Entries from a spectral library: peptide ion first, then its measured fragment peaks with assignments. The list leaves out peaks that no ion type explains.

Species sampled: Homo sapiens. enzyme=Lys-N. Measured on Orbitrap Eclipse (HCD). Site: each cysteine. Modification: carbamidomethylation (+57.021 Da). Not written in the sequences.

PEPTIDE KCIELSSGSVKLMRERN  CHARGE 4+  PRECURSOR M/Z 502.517
244.130	12	GSV internal
246.125	19	CI-CO internal
274.123	8	CI internal
366.191	8	b6++
397.219	10	b11+++
402.218	11	b3+
403.163	13	CIE internal
426.230	13	y11+++
473.766	15	y7++
498.264	11	parent-NH3++++
498.514	9	parent-NH3++++ iso1
513.249	8	b4-H2O+
514.233	9	b4-NH3+
523.301	12	y8++
531.255	49	b4+
558.300	10	y9-NH3++
566.817	23	y9++
586.811	24	b11-NH3++
595.325	72	b11++
626.337	13	b5-H2O+
627.321	8	b5-NH3+
630.330	33	y11-NH3++
638.842	100	y11++
644.340	30	b5+
673.348	10	y12-H2O++
673.848	30	y12-NH3++
682.358	83	y12++
730.385	8	y13-NH3++
731.386	10	b6+
738.897	17	y13++
803.425	21	y14++
ID confidence: 99%